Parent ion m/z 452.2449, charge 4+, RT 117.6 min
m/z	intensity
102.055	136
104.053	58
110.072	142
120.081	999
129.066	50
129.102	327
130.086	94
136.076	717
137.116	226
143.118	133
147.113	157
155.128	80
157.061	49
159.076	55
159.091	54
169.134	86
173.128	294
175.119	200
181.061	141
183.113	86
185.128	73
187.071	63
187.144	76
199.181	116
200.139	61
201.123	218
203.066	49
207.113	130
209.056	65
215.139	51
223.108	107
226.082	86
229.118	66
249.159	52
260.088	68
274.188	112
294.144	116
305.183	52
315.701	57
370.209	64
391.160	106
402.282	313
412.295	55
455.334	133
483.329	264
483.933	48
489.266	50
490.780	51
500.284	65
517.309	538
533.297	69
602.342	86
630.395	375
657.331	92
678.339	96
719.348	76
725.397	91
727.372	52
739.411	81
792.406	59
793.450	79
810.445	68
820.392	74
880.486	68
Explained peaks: y1+ at 175.119, y2+ at 274.188, y3+ at 402.282, y4+ at 517.309, y5+ at 630.395, y5++ at 315.701, y6+ at 793.450, y7+ at 880.486, y12++ at 725.397, y12+++ at 483.933, y4-NH3+ at 500.284, y10-NH3++ at 602.342, b2-H2O+ at 226.082, imm Y at 136.076
Candidate peptides:
  QN[+0.9840]LNDRLASYLDKVR 0.50
  Q[+0.9840]NLNDRLASYLDKVR 0.40
  QNLN[+0.9840]DRLASYLDKVR 0.05
Too few site-determining ions to place the modification firmly.
Neutral mass: 1804.950 Da

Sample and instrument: The sample was taken from Homo sapiens. Conditions of this sample: material: breast tumour tissue (FFPE) spiked with super-SILAC mix. The data were collected using HCD fragmentation.